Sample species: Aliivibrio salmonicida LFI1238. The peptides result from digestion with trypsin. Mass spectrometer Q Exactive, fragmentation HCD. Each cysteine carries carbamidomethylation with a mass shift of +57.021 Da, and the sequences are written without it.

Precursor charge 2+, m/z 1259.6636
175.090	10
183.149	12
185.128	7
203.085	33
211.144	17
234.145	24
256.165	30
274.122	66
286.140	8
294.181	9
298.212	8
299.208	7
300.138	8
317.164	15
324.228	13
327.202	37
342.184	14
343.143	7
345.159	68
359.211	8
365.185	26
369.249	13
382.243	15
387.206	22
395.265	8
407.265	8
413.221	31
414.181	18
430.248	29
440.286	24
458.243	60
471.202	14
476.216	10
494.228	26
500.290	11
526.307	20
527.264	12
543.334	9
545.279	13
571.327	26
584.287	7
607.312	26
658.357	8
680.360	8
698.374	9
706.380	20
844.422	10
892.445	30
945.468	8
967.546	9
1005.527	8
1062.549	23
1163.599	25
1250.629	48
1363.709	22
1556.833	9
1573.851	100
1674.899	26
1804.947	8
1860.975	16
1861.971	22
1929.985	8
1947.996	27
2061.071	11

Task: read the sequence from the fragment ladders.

In neutral form, the 2+ precursor at m/z 1259.6636 has a mass of 2517.313 Da.

Stepping through the y ions from the C-terminus, beginning from water plus a proton (19.018):
y2 234.145: +215.127 = a mass that would fit K + S
y3 365.185: +131.040 = M
y4 494.228: +129.043 = E
y5 607.312: +113.084 = L/I
y6 706.380: +99.068 = V
y? 892.445: +186.065 = a mass that would fit W, or A + D, or E + G
y? 1005.527: +113.082 = L/I
y? 1062.549: +57.022 = G
y? 1163.599: +101.050 = T
y? 1250.629: +87.030 = S
y? 1363.709: +113.080 = L/I
y? 1573.851: +210.142 = a mass that would fit L/I + P
y? 1674.899: +101.048 = T
y? 1860.975: +186.076 = a mass that would fit W, or A + D, or E + G
y? 1947.996: +87.021 = S
y? 2061.071: +113.075 = L/I
Whole peptide (MH+) minus the last y ion: 457.25 = a stretch that the mass alone does not identify

Starting from a proton (1.007), the b series reads from the N-terminus:
b2 203.085: +202.078 = a mass that would fit A + M, or D + S, or T + T
b3 274.122: +71.037 = A
b4 345.159: +71.037 = A
b5 458.243: +113.084 = L/I
b6 571.327: +113.084 = L/I
b7 658.357: +87.030 = S
b? 844.422: +186.065 = a mass that would fit W, or A + D, or E + G
b? 945.468: +101.046 = T

From these steps alone: (202.078 Da)AALLS(186.065 Da)T(210.142 Da)LSTGL(186.065 Da)VLEM(215.127 Da). Any L could be I.

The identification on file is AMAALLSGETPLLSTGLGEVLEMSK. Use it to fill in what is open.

AM accounts for the 202.078 gap (calc. 202.078).
GE accounts for the 186.065 gap (calc. 186.064).
PL accounts for the 210.142 gap (calc. 210.137).
GE accounts for the 186.065 gap (calc. 186.064).
SK accounts for the 215.127 gap (calc. 215.127).
Its calculated mass is 2517.307 Da, and the precursor gives 2517.313.

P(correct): 0.99
Explained peaks:
ion	m/z
a2	175.09
internal-PL-CO	183.15
internal-AL	185.13
b2	203.09
internal-PL	211.14
y2	234.15
internal-AAL	256.17
b3	274.12
internal-GEV	286.14
internal-ALL	298.21
a4	317.16
internal-PLL	324.23
b4	345.16
y3	365.19
internal-AALL	369.25
internal-MAAL	387.21
a5	430.25
b5	458.24
y4-H2O	476.22
y4	494.23
a6	543.33
b6	571.33
y5	607.31
b7	658.36
y6	706.38
b9	844.42
y8	892.45
b10	945.47
y9	1005.53
y10	1062.55
y11	1163.60
y12	1250.63
y13	1363.71
y15-NH3	1556.83
y15	1573.85
y16	1674.90
y18	1860.98
y18 13C	1861.97
y19-H2O	1929.99
y19	1948.00
y20	2061.07